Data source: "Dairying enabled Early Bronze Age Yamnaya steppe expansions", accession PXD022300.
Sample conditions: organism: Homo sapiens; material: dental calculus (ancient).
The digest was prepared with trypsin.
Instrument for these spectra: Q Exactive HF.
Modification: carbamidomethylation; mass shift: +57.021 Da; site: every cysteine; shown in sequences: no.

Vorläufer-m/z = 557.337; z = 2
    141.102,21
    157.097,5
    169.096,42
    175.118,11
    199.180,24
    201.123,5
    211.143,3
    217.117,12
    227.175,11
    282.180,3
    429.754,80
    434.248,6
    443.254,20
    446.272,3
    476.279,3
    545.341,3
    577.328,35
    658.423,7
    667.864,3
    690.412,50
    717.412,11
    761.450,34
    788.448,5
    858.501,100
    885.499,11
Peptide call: VGVPALTTSLR
How sure: near certain
Runners-up: none
Formula: C49H88N14O15
Bonds covered: 7 of 10
Precursor neutral mass: 1112.659 Da
Order not shown by the fragments: V1-G2, T8-L10
Fragment assignments: int PA-28 at 141.102 | b2 at 157.097 | int PA at 169.096 | y1 at 175.118 | int SL at 201.123 | int PAL at 282.180 | y8^2 at 429.754 | y4 at 476.279 | y5 at 577.328 | y6 at 690.412 | y7 at 761.450 | y8 at 858.501